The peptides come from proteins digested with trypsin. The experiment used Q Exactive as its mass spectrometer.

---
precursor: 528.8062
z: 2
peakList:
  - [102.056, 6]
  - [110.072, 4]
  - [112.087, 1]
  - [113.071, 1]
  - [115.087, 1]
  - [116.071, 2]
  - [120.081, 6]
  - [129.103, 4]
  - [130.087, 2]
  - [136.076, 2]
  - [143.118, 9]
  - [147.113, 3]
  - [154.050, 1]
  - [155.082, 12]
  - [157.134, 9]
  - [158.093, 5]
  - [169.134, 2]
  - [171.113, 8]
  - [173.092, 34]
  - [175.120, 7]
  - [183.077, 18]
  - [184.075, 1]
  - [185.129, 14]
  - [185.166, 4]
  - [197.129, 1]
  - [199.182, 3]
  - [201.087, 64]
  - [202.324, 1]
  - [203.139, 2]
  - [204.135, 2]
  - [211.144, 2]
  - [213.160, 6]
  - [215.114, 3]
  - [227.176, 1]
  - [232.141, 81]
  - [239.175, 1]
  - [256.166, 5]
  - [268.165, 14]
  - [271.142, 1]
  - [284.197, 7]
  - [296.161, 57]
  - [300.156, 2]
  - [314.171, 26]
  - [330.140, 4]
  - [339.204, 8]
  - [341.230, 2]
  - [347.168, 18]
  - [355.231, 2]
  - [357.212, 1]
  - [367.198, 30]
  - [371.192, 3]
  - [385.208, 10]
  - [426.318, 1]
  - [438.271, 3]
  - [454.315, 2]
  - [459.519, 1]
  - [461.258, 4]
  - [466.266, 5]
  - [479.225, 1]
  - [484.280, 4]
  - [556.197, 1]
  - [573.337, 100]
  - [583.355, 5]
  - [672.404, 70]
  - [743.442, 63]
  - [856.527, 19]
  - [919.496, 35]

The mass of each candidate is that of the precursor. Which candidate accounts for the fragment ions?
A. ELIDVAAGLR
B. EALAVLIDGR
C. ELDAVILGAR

B. Matched ions (b and y): 1 for A, 11 for B and 1 for C.

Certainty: almost certain
Ions assigned: [(175.120, "y1+"), (232.141, "y2+"), (347.168, "y3+"), (573.337, "y5+"), (672.404, "y6+"), (743.442, "y7+"), (856.527, "y8+"), (201.087, "b2+"), (314.171, "b3+"), (385.208, "b4+"), (484.280, "b5+"), (158.093, "y1-NH3+"), (215.114, "y2-NH3+"), (330.140, "y3-NH3+"), (183.077, "b2-H2O+"), (296.161, "b3-H2O+"), (367.198, "b4-H2O+"), (466.266, "b5-H2O+"), (102.056, "a1+"), (173.092, "a2+"), (357.212, "a4+"), (143.118, "int AV-CO"), (157.134, "int AL-CO"), (171.113, "int AV"), (185.129, "int AL"), (185.166, "int VL-CO"), (199.182, "int LI-CO"), (213.160, "int VL"), (227.176, "int LI"), (256.166, "int ALA"), (284.197, "int LAV"), (112.087, "R-NH3 immonium")]